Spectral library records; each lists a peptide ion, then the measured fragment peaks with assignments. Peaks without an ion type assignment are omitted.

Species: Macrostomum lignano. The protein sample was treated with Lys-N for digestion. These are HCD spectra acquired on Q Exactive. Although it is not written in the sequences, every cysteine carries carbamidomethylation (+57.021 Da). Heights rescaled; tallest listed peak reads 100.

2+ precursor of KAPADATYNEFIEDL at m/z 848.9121
102.056 14 imm(E)
120.081 100 imm(F)
132.102 45 y1
136.076 38 imm(Y)
141.102 7 int. AP-CO
169.097 5 int. AP
183.113 5 b2-NH3
200.140 9 b2
215.140 14 int. IE-CO
217.083 5 int. ED-CO
226.083 5 int. NE-H2O
227.067 12 int. ED-H2O
229.119 8 y2-H2O
233.165 14 int. FI-CO
243.134 17 int. IE
244.093 11 int. NE
245.077 13 int. ED
247.129 25 y2
261.160 7 int. FI
277.119 5 int. EF
278.114 5 int. YN
284.124 13 int. PAD
355.162 12 int. APAD
358.161 20 y3-H2O
376.171 7 y3
391.162 7 int. NEF
456.209 6 int. PADAT
466.728 4 b9²⁺
483.257 8 b5
531.250 14 b10²⁺
619.269 4 int. PADATY
655.343 8 b7
818.405 9 b8
932.450 10 b9
1061.491 32 b10
1180.567 5 a11
1208.559 25 b11
1321.646 5 b12
Assignment confidence: almost certain

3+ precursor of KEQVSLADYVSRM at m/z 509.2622
136.076 100 imm(Y)
159.077 4 int. AD-CO
173.129 8 int. SL-CO
187.072 7 int. AD
187.108 3 int. VS
200.140 4 int. QV-CO
201.124 8 int. SL
228.135 4 int. QV
235.144 10 int. YV-CO
240.135 7 b2-H2O
244.141 4 int. SR
251.103 23 int. DY-CO
258.109 3 int. EQ
258.145 6 b2
263.140 4 int. YV
277.651 8 b5-H2O²⁺
279.098 9 int. DY
286.656 6 b5²⁺
289.133 8 y2-NH3
300.156 3 int. LAD
306.160 5 y2
343.211 4 int. VSR
357.178 3 int. EQV
368.193 5 b3-H2O
369.177 4 b3-NH3
376.165 7 y3-NH3
386.204 9 b3
393.192 82 y3
457.277 4 a4
467.262 4 b4-H2O
485.273 12 b4
492.261 79 y4
554.295 18 b5-H2O
572.305 20 b5
655.325 47 y5
657.393 4 a6
667.379 6 b6-H2O
668.369 3 b6-NH3
685.389 22 b6
756.426 6 b7
770.352 38 y6
823.375 4 y7-H2O
841.389 15 y7
871.453 22 b8
Assignment confidence: almost certain

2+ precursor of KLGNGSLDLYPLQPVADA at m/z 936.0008
101.072 16 imm(Q)
136.076 19 imm(Y)
187.072 17 y2-H2O
205.082 9 y2
258.145 4 int. GSL
268.166 45 int. PVA
276.119 14 y3
286.140 6 int. VAD
325.188 7 int. QPV
339.203 73 int. PLQ
383.193 52 int. PVAD
472.241 100 y5
502.266 6 int. YPLQ
535.325 6 int. PLQPV
579.813 5 b11²⁺
582.289 10 y6-H2O
600.299 6 y6
606.364 4 int. PLQPVA
670.390 6 b7
785.417 10 b8
810.437 10 y8
898.503 15 b9
1033.570 8 a10
1043.556 7 b10-H2O
1044.543 10 b10-NH3
1061.564 53 b10
1271.701 9 b12
1382.738 5 b13-NH3
1399.760 17 b13
Assignment confidence: almost certain

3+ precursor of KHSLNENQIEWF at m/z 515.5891
101.072 9 imm(Q)
102.056 10 imm(E)
110.072 13 imm(H)
120.081 100 imm(F)
159.092 97 imm(W)
166.087 53 y1
173.129 3 int. SL-CO
201.124 4 int. SL
215.139 3 int. IE-CO
225.099 3 int. HS
226.083 5 int. NE-H2O
243.109 5 int. NQ
243.133 3 int. IE
244.093 5 int. NE
266.162 5 b2
352.166 6 y2
403.693 3 b7-NH3²⁺
412.209 7 b7²⁺
466.277 3 b4
467.230 4 b8-H2O²⁺
467.723 10 b8-NH3²⁺
476.237 19 b8²⁺
532.778 2 b9²⁺
709.364 4 b6
823.410 5 b7
934.438 6 b8-NH3
951.466 12 b8
1193.592 4 b10
Assignment confidence: almost certain